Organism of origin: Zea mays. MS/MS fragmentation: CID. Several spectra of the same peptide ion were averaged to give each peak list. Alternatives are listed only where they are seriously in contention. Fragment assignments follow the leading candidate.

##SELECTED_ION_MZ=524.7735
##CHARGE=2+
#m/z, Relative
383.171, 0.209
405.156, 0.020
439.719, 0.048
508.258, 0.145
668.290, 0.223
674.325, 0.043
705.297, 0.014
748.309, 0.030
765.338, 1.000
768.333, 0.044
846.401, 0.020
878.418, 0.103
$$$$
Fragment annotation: 765.338 (y5); 668.290 (y4); 383.171 (y5^2+); 508.258 (y3); 878.418 (y6); 439.719 (y6^2+); 748.309 (y5-NH3); 405.156 (int PC[Carbamidomethyl]F)
Top hit: GILPC[Carbamidomethyl]FWR, 99%
Modified residues: carbamidomethylation on C5 | Elemental formula: C50H73N13O10S | Calculated mass: 1047.5324 Da | Bonds covered: 4 of 7 | Residues the ladder does not order: G1-I2, F6-R8